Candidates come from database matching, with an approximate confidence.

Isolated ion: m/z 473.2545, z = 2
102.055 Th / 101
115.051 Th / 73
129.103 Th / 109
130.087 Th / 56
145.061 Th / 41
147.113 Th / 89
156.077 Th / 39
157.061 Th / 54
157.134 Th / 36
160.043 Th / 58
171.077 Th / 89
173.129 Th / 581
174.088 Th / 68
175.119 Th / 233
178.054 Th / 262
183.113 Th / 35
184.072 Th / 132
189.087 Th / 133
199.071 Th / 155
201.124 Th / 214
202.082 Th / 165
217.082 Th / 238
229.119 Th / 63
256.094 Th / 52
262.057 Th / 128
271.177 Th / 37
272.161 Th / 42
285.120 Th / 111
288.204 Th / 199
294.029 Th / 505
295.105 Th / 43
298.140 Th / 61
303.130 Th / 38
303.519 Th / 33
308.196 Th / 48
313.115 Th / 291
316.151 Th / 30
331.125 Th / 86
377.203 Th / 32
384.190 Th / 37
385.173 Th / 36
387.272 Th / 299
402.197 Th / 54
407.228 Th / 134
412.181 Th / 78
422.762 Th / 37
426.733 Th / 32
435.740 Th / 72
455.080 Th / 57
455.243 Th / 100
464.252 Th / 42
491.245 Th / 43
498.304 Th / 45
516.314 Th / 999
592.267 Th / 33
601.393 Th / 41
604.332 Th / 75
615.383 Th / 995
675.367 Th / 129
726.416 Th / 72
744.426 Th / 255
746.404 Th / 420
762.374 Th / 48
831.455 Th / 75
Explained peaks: 175.119 -> y1 +R; 288.204 -> y2 +I; 387.272 -> y3 +V; 516.314 -> y4 +E; 615.383 -> y5 +V; 308.196 -> y5^2; 744.426 -> y6 +E; 831.455 -> y7 +S; 115.051 -> b2 +GG; 202.082 -> b3 +S; 331.125 -> b4 +E; 271.177 -> y2-17; 498.304 -> y4-18; 726.416 -> y6-18; 407.228 -> y7-18^2; 435.740 -> y8-18^2; 184.072 -> b3-18; 313.115 -> b4-18; 412.181 -> b5-18; 174.088 -> a3; 303.130 -> a4; 464.252 -> precursor-18^2; 145.061 -> GS internal; 189.087 -> SE-28 internal; 199.071 -> SE-18 internal; 217.082 -> SE internal; 229.119 -> EV internal; 298.140 -> SEV-18 internal; 316.151 -> SEV internal; 102.055 -> imm. E
Putative peptide: GGSEVEVIR
How sure: 65%
Other contenders: GGSEVEVLR, probability 30%
Leucine and isoleucine cannot be told apart here.
Measured neutral mass: 944.494 Da
Apparently also in the isolation window: SLAALNTEK, 2+, precursor 473.76. Ions: 147.113 -> y1; 201.124 -> b2; 272.161 -> b3; 377.203 -> y3; 491.245 -> y4; 604.332 -> y5; 675.367 -> y6; 746.404 -> y7

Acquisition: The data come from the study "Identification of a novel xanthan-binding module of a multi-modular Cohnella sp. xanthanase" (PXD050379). Taxonomy: Cohnella sp. Experimental condition: strain: 56 VKM B-36720; genome: JAZDQE000000000; material: culture supernatant (secretome); extract: in-gel tryptic digest. Peptides were produced with trypsin as the protease. Acquisition: HCD on Q Exactive HF.